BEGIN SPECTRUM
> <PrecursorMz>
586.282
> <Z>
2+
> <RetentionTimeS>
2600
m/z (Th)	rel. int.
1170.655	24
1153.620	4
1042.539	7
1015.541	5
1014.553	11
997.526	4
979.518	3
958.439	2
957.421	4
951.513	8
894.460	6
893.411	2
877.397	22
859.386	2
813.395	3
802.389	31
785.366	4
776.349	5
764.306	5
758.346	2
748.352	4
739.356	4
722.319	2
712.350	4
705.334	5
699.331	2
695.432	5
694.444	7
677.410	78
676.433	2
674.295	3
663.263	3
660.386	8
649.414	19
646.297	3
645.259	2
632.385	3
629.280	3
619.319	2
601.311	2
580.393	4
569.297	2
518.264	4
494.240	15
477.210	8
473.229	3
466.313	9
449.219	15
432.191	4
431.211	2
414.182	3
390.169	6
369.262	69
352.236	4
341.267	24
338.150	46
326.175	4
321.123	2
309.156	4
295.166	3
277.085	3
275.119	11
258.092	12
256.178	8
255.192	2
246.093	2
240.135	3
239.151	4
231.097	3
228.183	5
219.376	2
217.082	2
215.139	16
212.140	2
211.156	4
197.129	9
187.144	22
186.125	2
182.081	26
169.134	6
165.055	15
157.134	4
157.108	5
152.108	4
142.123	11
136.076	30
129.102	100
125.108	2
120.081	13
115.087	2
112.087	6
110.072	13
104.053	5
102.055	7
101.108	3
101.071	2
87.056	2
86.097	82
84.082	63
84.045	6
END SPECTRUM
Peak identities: 182.081 y1, 295.166 y2, 699.331 y5, 957.421 y7, 215.139 b2, 473.229 b4, 601.311 b5, 748.352 b6, 877.397 b7, 197.129 b2-H2O, 326.175 b3-H2O, 813.395 b7-CH4SO, 859.386 b7-H2O, 187.144 a2, 390.169 int(M[+15.9949]EL), 518.264 int(KM[+15.9949]EL), 84.045 immonium E-H2O, 84.082 immonium K-NH3, 86.097 immonium L/I, 101.108 immonium K, 102.055 immonium E, 104.053 immonium M, 136.076 immonium Y
Putative IDs:
1. LTEEKM[+15.9949]ELY	near certain, 99%
Mods: oxidation on M6
Formula: C51H82N10O19S
Monoisotopic mass: 1170.5478 Da
Matched intensity: 31%
Bonds covered: 6 of 8
Protein: DNA polymerase zeta catalytic subunit (REV3L, O60673)
Location: 1006-1014
Precursor neutral mass: 1170.549 Da

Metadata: Organism of origin: Homo sapiens. Recorded for this sample: extract: MHC class I immunoprecipitated peptides. No enzymatic digestion preceded the measurement of these peptides. Mass spectrometer used: orbitrap.